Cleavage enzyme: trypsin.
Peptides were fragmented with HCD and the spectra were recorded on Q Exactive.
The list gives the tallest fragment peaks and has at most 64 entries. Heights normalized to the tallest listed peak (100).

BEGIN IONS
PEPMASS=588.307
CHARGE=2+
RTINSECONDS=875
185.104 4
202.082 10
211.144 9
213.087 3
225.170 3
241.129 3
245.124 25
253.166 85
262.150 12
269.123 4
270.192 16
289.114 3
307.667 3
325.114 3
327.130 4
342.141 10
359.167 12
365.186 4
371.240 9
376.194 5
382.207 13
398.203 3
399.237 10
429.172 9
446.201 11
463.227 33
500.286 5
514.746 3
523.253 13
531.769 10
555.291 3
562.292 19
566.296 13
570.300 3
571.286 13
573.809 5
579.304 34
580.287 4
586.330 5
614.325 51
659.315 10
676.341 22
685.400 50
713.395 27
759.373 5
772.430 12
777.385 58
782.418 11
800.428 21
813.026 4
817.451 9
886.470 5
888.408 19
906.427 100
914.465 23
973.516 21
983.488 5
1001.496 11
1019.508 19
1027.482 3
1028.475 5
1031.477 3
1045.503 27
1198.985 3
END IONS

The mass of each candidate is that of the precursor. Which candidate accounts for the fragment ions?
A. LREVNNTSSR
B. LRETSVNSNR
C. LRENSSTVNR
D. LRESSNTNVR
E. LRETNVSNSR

E, sequence LRETNVSNSR.

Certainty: 0.90
Ions assigned: 202.082: internal-SN; 245.124: y2-17; 253.166: b2-17; 262.150: y2; 270.192: b2; 289.114: internal-SNS; 307.667: b5^2; 359.167: y3-17; 371.240: a3; 376.194: y3; 382.207: b3-17; 399.237: b3; 446.201: y4-17; 463.227: y4; 500.286: b4; 523.253: y9-17^2; 531.769: y9^2; 562.292: y5; 579.304: precursor-18^2; 586.330: a5; 614.325: b5; 659.315: y6-17; 676.341: y6; 685.400: a6; 713.395: b6; 759.373: y7-18; 772.430: a7; 777.385: y7; 782.418: b7-18; 800.428: b7; 886.470: a8; 888.408: y8-18; 906.427: y8; 914.465: b8; 983.488: b9-18; 1001.496: b9; 1045.503: y9-17